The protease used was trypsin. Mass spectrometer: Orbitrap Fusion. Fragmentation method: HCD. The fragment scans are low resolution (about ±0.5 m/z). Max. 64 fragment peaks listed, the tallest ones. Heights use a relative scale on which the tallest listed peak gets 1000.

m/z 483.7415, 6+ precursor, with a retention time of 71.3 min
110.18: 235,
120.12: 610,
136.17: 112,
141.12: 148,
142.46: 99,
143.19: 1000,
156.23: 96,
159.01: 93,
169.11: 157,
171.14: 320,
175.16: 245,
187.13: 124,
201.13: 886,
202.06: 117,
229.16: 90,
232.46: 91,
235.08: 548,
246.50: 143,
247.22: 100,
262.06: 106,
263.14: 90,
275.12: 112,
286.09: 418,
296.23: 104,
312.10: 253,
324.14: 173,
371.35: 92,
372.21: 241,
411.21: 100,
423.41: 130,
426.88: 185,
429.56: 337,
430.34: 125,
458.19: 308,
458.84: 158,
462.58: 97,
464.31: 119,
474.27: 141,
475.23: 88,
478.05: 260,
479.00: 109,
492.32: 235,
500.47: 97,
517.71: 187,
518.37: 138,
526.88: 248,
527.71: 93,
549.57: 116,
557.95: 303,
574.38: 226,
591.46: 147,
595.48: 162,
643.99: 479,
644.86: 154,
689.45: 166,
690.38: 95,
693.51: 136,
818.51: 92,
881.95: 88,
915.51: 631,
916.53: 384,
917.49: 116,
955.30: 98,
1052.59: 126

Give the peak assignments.
- 110.18: H immonium
- 120.12: F immonium
- 136.17: Y immonium
- 143.19: a2
- 171.14: b2
- 175.16: y1
- 286.09: b3
- 312.10: y2
- 411.21: y3
- 458.19: y7^2
- 526.88: y8^2
- 574.38: y4
- 595.48: y9^2
- 643.99: y10^2
- 689.45: y5
- 690.38: y5+i
- 693.51: y11^2
- 818.51: y6
- 915.51: y7
- 916.53: y7+i
- 955.30: y15^2
- 1052.59: y8

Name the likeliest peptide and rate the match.
GLDIPAVSHVFNFDVPHHPEDYVHR, probability 99%

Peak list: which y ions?
y1, y2, y3, y4, y5, y6, y7, y8, y9, y10, y11 and y15.

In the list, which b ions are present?
b2 and b3.